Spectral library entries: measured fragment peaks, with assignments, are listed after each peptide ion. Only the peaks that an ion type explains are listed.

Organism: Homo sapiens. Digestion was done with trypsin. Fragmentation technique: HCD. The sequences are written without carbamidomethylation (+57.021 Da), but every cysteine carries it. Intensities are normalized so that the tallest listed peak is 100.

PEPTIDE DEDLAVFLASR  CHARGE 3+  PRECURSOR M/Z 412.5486
102.06: 21 immonium E
120.08: 100 immonium F
157.13: 8 int. LA-CO
158.09: 6 y1-NH3+
175.12: 20 y1+
185.13: 10 int. LA
201.12: 13 int. DL-CO
217.08: 9 a2+
229.12: 16 int. DL
233.17: 11 int. FL-CO
245.08: 13 b2+
245.13: 8 y2-NH3+
261.16: 5 int. FL
262.15: 12 y2+
300.16: 11 int. DLA
316.16: 5 y3-NH3+
333.19: 56 y3+
360.11: 37 b3+
446.27: 45 y4+
473.19: 11 b4+
544.23: 13 b5+
593.34: 27 y5+
Estimated probability: 0.99

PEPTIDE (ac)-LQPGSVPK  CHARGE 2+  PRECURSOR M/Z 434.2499
101.07: 7 immonium Q
128.11: 68 a1+
129.10: 6 y1-H2O+
130.09: 4 y1-NH3+
147.11: 10 y1+
155.08: 3 int. PG
224.10: 2 int. PGS-H2O
226.15: 6 y2-H2O+
242.11: 10 int. PGS
244.17: 47 y2+
256.17: 18 a2+
266.15: 4 b2-H2O+
284.16: 24 b2+
292.67: 10 y6++
341.18: 20 int. PGSV
343.23: 3 y3+
347.70: 5 y7-H2O++
425.73: 3 p-NH3++
430.26: 2 y4+
438.23: 2 b4+
487.29: 6 y5+
584.34: 100 y6+
695.37: 9 y7-NH3+
712.40: 3 y7+
Estimated probability: 0.99